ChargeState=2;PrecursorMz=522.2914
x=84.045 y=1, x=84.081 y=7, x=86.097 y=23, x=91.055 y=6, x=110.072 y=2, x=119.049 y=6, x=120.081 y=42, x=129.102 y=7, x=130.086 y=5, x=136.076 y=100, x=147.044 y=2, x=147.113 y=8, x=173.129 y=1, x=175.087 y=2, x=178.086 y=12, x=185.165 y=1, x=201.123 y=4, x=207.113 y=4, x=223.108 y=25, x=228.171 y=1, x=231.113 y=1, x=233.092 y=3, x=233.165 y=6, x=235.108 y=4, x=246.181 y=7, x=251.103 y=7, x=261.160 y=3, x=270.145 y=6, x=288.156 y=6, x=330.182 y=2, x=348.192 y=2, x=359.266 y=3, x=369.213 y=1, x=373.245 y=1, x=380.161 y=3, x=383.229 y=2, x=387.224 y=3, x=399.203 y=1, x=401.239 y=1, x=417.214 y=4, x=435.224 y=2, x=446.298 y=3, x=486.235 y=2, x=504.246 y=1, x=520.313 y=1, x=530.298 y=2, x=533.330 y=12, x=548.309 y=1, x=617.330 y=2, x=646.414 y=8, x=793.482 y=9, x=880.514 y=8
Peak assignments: 147.113 (y1), 246.181 (y2), 359.266 (y3), 446.298 (y4), 533.330 (y5), 646.414 (y6), 793.482 (y7), 880.514 (y8), 251.103 (b2), 129.102 (y1-H2O), 130.086 (y1-NH3), 228.171 (y2-H2O), 233.092 (b2-H2O), 380.161 (b3-H2O), 223.108 (a2), 173.129 (int. LS-CO), 201.123 (int. LS), 207.113 (int. SF-CO), 233.165 (int. FL-CO), 235.108 (int. SF), 261.160 (int. FL), 270.145 (int. LSS-H2O), 288.156 (int. LSS), 330.182 (int. SFL-H2O), 348.192 (int. SFL), 387.224 (int. SSLV), 401.239 (int. LSSL), 435.224 (int. SFLS), 84.081 (imm. K-NH3), 86.097 (imm. L/I), 120.081 (imm. F), 136.076 (imm. Y)
Proposed sequence: YSFLSSLVK (99%)
Explained intensity: 87%; Cleavages seen: 8 of 8; From protein: Uncharacterized protein (PF3D7_0707200, C0H4L9); Protein positions: 1503-1511; Neutral mass: 1042.568 Da; Residues whose order the peaks leave open: none

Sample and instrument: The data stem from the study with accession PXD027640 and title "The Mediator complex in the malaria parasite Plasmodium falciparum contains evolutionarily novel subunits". This one is from Plasmodium falciparum 3D7. Experimental condition: strain: 3D7; genotype: PfMed31 HA-tagged; treatment: bait: PfMed31-HA. Protein digestion was performed with trypsin. Mass spectrometer used: Q Exactive.